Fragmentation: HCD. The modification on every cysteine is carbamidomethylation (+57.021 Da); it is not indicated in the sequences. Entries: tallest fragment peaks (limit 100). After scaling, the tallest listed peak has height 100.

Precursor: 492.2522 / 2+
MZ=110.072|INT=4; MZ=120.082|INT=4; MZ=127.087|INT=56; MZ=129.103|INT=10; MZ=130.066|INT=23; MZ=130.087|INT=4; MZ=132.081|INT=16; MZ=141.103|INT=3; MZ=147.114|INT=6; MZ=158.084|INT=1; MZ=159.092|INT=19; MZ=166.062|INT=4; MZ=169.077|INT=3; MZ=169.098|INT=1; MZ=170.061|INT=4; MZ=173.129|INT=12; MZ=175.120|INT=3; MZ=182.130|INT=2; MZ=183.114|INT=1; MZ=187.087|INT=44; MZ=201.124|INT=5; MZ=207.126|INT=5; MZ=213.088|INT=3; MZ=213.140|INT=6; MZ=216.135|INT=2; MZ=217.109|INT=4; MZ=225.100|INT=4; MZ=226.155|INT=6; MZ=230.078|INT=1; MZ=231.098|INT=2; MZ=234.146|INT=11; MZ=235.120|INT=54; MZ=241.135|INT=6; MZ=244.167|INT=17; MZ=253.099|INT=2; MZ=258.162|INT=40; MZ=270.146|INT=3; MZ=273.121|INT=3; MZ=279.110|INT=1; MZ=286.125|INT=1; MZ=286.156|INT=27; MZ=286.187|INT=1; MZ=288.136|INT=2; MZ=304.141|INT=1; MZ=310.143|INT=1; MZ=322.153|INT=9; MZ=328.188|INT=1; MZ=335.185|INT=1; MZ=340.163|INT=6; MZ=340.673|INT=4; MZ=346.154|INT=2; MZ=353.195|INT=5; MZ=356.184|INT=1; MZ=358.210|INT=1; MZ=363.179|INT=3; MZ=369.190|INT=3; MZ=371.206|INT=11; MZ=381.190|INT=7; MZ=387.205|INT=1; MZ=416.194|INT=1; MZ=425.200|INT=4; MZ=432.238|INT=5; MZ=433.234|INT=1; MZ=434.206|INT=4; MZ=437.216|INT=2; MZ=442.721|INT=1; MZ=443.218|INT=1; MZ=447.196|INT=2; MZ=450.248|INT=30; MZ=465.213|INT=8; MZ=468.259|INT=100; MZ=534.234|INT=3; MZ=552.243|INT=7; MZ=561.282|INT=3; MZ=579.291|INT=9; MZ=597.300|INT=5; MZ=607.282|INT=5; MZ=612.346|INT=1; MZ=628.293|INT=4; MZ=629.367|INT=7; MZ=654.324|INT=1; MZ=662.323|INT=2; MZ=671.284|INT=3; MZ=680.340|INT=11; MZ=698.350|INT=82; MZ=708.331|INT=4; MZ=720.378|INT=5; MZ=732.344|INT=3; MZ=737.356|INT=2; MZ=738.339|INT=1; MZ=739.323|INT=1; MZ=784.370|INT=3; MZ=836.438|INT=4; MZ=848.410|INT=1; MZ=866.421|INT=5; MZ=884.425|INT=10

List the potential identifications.
VWTEPHSK
How sure: very strong

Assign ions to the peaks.
468.259 (y4), 698.350 (y6), 235.120 (int. PH), 258.162 (a2), 450.248 (y4-H2O), 286.156 (b2), 159.092 (W immonium), 371.206 (y3), 234.146 (y2), 680.340 (y6-H2O), 884.425 (y7), 129.103 (y1-H2O), 322.153 (int. PHS), 579.291 (y5-H2O), 465.213 (int. TEPH), 147.114 (y1), 353.195 (y3-H2O), 207.126 (int. PH-CO), 866.421 (y7-H2O), 597.300 (y5), 130.087 (y1-NH3), 110.072 (H immonium), 434.206 (y7-NH3(2+)), 340.673 (y6-H2O(2+)), 225.100 (int. HS), 213.088 (int. TE-H2O), 369.190 (b3-H2O), 732.344 (b6-H2O), 216.135 (y2-H2O), 231.098 (int. TE), 288.136 (int. WT), 304.141 (int. PHS-H2O), 387.205 (b3), 443.218 (y7(2+) M+1), 442.721 (y7(2+))

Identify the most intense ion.
The ion at m/z 468.259 is y4, corresponding to the last 4 residues (PHSK), charge 1+.

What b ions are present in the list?
b2 and b3.

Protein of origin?
60S ribosomal export protein NMD3 (NMD3, Q96D46), residues 101 to 108.

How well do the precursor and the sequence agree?
Against the calculated m/z of 492.2509, the error is +2.7 ppm.